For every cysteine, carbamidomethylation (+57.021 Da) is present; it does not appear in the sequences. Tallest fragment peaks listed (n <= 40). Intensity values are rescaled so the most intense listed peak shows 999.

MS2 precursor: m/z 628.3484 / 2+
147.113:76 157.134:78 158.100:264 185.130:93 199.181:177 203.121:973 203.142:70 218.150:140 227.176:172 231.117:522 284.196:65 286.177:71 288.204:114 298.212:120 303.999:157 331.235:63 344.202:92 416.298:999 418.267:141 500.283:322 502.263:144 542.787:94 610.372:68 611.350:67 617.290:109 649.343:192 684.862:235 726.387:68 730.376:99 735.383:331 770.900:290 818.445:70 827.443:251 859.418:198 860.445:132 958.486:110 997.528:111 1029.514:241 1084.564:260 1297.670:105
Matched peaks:
199.181: a2
227.176: b2
298.212: b3
502.263: y4
617.290: y5
730.376: y6
859.418: y7
958.486: y8
1029.514: y9
Matches:
#1 LLAVEIDTPER	0.99
Precursor error: +0.2 ppm
Explained intensity: 17%
Bond coverage: 6 of 10
Precursor neutral mass: 1254.682 Da
Stretches of unproven order: T8-R11

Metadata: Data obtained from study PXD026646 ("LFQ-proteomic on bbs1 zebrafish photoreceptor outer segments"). The sample was prepared from Danio rerio. Sample details: material: photoreceptor outer segments (retina); genotype: bbs1 knockout; time: adult, 5 months; extract: sucrose gradient enriched outer segments. Proteins were proteolysed with trypsin. Fragmentation: HCD; instrument: Q Exactive HF.